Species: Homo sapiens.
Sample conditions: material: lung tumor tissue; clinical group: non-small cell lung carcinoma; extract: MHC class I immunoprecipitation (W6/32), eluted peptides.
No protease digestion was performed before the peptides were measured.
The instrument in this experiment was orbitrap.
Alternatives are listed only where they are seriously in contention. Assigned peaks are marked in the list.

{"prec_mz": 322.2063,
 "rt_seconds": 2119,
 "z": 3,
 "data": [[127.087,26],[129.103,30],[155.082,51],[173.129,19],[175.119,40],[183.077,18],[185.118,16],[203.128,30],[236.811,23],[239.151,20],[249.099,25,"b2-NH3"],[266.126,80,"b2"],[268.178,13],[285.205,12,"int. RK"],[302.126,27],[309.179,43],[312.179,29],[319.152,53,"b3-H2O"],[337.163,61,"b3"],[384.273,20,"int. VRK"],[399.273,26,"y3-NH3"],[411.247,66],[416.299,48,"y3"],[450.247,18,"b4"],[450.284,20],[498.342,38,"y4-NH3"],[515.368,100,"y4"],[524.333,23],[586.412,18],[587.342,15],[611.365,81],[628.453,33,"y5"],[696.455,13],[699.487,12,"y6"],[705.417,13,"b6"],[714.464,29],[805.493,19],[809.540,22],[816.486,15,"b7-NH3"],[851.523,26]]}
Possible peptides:
1. HQALVRKL (confidence 0.99)
Mods: none
Chemical formula: C43H77N15O10
Calculated monoisotopic mass: 963.5978 Da
Precursor error: -0.7 ppm
Matched intensity: 44%
Bonds covered: 5 of 7
Precursor neutral mass: 963.597 Da